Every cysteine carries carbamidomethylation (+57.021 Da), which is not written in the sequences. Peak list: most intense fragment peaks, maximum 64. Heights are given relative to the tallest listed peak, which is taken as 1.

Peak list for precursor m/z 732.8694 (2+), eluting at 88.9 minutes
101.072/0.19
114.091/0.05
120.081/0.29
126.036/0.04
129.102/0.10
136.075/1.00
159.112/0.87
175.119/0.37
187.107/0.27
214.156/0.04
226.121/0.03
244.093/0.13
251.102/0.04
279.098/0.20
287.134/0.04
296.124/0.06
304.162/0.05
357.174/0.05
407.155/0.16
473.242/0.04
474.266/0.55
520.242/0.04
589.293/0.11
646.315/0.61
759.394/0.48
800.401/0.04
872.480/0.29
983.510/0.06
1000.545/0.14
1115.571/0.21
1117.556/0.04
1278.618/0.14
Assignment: SVYDQLLGDGIER
Match confidence: almost certain
Modifications: none
Explained intensity: 89%
Neutral mass: 1463.724 Da
Order taken from the database: S1-V2, G10-I11
Identified fragments: 101.072 is immonium Q | 136.075 is immonium Y | 159.112 is a2 | 175.119 is y1 | 187.107 is b2 | 244.093 is int. DQ | 251.102 is int. YD-CO | 279.098 is int. YD | 287.134 is y2-NH3 | 304.162 is y2 | 357.174 is int. DQL | 407.155 is int. YDQ | 474.266 is y4 | 520.242 is int. YDQL | 589.293 is y5 | 646.315 is y6 | 759.394 is y7 | 872.480 is y8 | 983.510 is y9-NH3 | 1000.545 is y9 | 1115.571 is y10 | 1278.618 is y11

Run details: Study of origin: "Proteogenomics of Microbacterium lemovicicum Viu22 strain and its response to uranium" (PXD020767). Material from Microbacterium sp. LEw-1055 was analysed. The sample: strain: Viu22. Digestion: trypsin. Spectrometer: Q Exactive HF.